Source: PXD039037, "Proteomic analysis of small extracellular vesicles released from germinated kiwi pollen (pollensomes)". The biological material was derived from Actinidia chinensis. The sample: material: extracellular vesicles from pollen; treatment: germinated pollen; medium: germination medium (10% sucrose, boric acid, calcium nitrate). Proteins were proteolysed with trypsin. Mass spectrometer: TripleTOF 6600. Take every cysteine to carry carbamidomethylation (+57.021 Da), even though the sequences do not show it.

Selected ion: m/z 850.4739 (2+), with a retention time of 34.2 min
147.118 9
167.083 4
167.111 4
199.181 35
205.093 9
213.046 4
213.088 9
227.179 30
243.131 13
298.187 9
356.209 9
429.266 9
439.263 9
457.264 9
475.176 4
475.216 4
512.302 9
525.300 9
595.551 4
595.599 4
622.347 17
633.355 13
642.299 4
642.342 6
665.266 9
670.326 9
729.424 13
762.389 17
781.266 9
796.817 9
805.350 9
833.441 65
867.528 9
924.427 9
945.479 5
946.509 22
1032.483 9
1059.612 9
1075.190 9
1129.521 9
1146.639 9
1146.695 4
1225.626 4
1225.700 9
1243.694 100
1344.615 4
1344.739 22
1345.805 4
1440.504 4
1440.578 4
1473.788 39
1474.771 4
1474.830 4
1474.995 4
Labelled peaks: 199.181 -> a2 | 227.179 -> b2 | 439.263 -> b4-H2O | 457.264 -> b4 | 622.347 -> y13^2 | 633.355 -> y7 | 762.389 -> y8 | 833.441 -> y9 | 867.528 -> b8 | 946.509 -> y10 | 1059.612 -> y11 | 1146.639 -> y12 | 1225.700 -> y13-H2O | 1243.694 -> y13 | 1344.739 -> y14 | 1473.788 -> y15
Leading candidate: ILETPSLLAEGSSGVVK
How sure: confident, 99%
Molecular formula: C75H130N18O26
Monoisotopic mass: 1698.9404 Da
Explained intensity: 62%
Protein match: Ras-related protein (CEY00_Acc11559, A0A2R6R2N9)
Position in protein: 86-102
Species: Actinidia chinensis
Measured neutral mass: 1698.933 Da
Order not shown by the fragments: G11-K17